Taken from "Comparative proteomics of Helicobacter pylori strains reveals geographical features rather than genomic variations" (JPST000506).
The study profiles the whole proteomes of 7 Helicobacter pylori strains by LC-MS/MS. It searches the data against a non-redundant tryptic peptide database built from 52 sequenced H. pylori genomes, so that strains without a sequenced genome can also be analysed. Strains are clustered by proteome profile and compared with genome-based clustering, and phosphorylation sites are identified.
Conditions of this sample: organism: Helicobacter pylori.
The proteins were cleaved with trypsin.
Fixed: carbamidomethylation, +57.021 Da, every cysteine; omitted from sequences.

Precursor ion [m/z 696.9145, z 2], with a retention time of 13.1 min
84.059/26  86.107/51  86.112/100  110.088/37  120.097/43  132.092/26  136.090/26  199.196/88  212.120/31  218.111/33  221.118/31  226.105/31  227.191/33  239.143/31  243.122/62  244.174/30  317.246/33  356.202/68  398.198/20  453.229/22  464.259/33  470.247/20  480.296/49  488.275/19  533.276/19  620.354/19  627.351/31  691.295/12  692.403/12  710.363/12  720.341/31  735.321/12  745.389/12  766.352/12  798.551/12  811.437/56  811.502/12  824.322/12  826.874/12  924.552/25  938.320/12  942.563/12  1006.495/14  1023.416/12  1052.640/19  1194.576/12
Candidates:
- LLNQILAFYGLK	fairly high
PTMs: none
Formula: C68H109N15O16
Calculated monoisotopic mass: 1391.8177 Da
Error: -2.3 ppm
Explained intensity: 10%
Precursor neutral mass: 1391.814 Da
Fragment assignments: 480.296 is y4, 627.351 is y5, 811.502 is y7, 924.552 is y8, 1052.640 is y9